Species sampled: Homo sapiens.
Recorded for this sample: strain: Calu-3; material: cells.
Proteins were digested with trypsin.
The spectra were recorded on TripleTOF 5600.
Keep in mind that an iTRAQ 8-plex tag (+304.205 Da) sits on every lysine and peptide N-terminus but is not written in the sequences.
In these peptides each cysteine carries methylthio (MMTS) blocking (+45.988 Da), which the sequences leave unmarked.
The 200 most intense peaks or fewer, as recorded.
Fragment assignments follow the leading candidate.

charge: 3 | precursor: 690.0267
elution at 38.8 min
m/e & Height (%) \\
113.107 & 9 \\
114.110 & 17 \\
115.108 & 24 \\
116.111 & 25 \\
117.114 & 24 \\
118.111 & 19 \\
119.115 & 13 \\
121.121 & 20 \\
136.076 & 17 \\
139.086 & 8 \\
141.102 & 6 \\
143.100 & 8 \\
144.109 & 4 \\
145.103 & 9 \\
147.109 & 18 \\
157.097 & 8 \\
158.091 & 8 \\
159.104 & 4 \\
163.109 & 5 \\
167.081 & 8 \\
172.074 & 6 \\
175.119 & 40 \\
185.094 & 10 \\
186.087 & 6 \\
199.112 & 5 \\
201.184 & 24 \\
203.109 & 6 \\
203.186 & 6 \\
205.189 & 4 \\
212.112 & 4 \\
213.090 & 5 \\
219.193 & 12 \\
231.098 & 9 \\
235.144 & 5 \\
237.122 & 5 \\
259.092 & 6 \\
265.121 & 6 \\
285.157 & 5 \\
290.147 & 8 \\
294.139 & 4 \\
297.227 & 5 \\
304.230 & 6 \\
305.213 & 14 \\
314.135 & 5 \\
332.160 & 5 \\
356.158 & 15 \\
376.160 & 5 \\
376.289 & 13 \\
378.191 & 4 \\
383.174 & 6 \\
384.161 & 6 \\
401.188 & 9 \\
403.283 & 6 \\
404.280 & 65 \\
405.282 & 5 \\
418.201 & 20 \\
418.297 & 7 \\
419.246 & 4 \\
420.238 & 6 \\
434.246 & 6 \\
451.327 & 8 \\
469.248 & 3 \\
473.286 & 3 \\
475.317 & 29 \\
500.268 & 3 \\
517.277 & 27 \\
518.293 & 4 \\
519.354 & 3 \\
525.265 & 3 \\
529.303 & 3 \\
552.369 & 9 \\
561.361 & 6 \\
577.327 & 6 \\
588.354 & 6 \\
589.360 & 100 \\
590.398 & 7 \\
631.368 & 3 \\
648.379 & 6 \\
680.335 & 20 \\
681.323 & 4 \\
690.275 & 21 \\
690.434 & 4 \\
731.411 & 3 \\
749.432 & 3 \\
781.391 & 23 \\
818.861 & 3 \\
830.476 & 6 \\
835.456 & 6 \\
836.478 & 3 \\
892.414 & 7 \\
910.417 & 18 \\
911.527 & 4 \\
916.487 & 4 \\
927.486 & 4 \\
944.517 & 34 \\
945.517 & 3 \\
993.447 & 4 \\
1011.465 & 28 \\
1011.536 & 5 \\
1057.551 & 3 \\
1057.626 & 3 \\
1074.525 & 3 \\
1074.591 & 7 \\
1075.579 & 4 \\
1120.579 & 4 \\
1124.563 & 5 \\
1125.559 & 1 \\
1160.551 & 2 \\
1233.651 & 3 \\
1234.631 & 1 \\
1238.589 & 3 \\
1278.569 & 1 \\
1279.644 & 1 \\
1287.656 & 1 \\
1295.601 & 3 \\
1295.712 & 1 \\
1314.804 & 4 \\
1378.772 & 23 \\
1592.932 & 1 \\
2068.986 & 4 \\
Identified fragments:
ion	m/z
y_1	175.119
y_2	290.147
y_3	418.201
y_4	517.277
y_5	680.335
y_6	781.391
y_7	910.417
y_8	1011.465
y_9	1124.563
y_10	1238.589
y_11	1295.601
b_1	404.280
b_2	475.317
b_3	589.360
b_6	830.476
b_7	944.517
b_10	1287.656
y_1-NH3	158.091
y_5-NH3++	332.160
y_7-H2O	892.414
y_8-H2O	993.447
y_11-NH3	1278.569
b_7-NH3	927.486
a_1	376.289
a_3	561.361
AN internal	186.087
TE internal	231.098
GNL internal	285.157
NPSG internal	356.158
immonium Y	136.076
tag ion	305.213
tag reporter	113.107
tag reporter	114.110
tag reporter	115.108
tag reporter	116.111
tag reporter	117.114
tag reporter	118.111
tag reporter	119.115
tag reporter	121.121
b_1 isotope	405.282
b_7 isotope	945.517
y_9 isotope	1125.559
Best match: VANPSGNLTETYVQDR (prob. 99%)
PTMs: only the fixed ones
Elemental formula: C81[13C]7H142N25[15N]O31
Precursor mass error: +2.1 ppm
Intensity explained: 61%
Backbone bonds with an ion: 14 of 15
Protein match: Filamin-A (FLNA, P21333)
Position in protein: 1297-1312
Precursor neutral mass: 2067.058 Da
Order not fixed by the main ion series: P4-S5